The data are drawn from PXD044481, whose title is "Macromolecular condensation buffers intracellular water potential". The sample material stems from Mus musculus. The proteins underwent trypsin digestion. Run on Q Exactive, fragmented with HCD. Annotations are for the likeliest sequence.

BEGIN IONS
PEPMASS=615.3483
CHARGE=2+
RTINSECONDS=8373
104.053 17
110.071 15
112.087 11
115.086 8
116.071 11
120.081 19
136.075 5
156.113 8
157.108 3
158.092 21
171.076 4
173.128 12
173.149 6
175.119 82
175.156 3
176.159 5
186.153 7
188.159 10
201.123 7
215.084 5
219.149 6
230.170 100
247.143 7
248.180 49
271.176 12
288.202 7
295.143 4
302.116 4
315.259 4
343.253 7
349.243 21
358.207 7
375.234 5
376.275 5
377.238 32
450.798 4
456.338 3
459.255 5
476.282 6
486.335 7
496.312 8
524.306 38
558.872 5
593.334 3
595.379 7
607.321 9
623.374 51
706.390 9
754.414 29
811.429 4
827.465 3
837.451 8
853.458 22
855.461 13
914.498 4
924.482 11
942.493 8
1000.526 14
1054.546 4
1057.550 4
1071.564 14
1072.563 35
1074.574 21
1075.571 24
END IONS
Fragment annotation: 104.053: immonium M; 112.087: immonium R-NH3; 120.081: immonium F; 157.108: y1-H2O; 158.092: y1-NH3; 173.128: int SL-CO; 175.119: y1; 201.123: int SL; 219.149: int FV-CO; 230.170: intact tag; 247.143: int FV; 271.176: y2-NH3; 288.202: y2; 349.243: a1; 358.207: y3-NH3; 375.234: y3; 377.238: b1; 459.255: y4-NH3; 476.282: y4; 496.312: a2; 524.306: b2; 595.379: a3; 607.321: y5; 623.374: b3; 706.390: y6; 754.414: b4; 827.465: a5; 837.451: b5-H2O; 853.458: y7; 855.461: b5; 914.498: a6; 924.482: b6-H2O; 942.493: b6
Sequence: (tmt)-FFVMTSLR
Confidence: 99%
Other contenders: none in contention
PTMs: a TMT 6/10/11-plex tag on the N-terminus
Calculated monoisotopic mass: 1228.6841 Da
Explained intensity: 66%
Source protein: Tricarboxylate transport protein, mitochondrial (Slc25a1, Q8JZU2)
Protein positions: 199-206
Organism: Mus musculus
Observed mass: 1228.682 Da
Order not shown by the fragments: none